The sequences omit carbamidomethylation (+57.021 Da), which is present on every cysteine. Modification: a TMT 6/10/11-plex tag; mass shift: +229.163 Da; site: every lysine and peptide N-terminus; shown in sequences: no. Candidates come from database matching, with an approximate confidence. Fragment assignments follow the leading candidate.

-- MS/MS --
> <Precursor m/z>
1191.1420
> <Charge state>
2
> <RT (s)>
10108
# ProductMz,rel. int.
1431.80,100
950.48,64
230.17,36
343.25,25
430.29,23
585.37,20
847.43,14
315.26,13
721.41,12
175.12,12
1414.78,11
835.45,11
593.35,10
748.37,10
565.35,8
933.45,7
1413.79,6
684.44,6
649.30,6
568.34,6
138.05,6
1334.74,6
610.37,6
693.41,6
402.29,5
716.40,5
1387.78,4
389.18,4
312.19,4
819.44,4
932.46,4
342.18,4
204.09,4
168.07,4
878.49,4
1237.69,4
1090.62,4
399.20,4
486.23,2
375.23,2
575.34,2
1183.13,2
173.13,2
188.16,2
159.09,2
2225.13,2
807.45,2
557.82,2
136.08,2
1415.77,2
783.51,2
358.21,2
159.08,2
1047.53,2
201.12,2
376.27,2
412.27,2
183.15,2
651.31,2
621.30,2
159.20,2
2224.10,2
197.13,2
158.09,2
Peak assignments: 136.08 (Y immonium); 158.09 (y1-NH3); 173.13 (int TV-CO); 175.12 (y1); 197.13 (int VP); 201.12 (int TV); 230.17 (intact tag); 312.19 (int PIT); 315.26 (a1); 342.18 (int PPF); 343.25 (b1); 358.21 (y3-NH3); 375.23 (y3); 389.18 (int PFGS); 399.20 (int PPFG); 402.29 (a2); 412.27 (b2-H2O); 430.29 (b2); 486.23 (int PPFGS); 565.35 (a3); 568.34 (y5-NH3); 575.34 (b3-H2O); 585.37 (y5); 593.35 (b3); 649.30 (int PPFGSY); 651.31 (int PFGSYV); 684.44 (y6); 693.41 (a4); 716.40 (y13 2+); 721.41 (b4); 783.51 (y7); 807.45 (a5); 835.45 (b5); 932.46 (b6-H2O); 933.45 (b6-NH3); 950.48 (b6); 1047.53 (b7); 1090.62 (y10); 1237.69 (y11); 1334.74 (y12); 1413.79 (y13-H2O); 1431.80 (y13)
Candidate: LSYQNDPPFGSYVVPITVR [firm]
Mods: only the fixed ones | Elemental formula: C108[13C]4H170N25[15N]O31 | Monoisotopic mass: 2380.2630 Da | Matched intensity: 83% | Cleavages seen: 14 of 18 | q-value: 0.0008 | Protein's organism: Homo sapiens | Order not shown by the fragments: G10-Y12, P15-I16, T17-V18

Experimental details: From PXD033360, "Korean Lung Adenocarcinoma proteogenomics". Sample: Homo sapiens. Sample conditions: material: lung tissue; clinical group: never-smoker lung adenocarcinoma without EGFR or ALK alteration; extract: tryptic peptides, high-pH reversed-phase fraction, global proteome; fraction: 12. Protein digestion was performed with trypsin. Fragmentation was carried out by HCD, with Q Exactive as the instrument.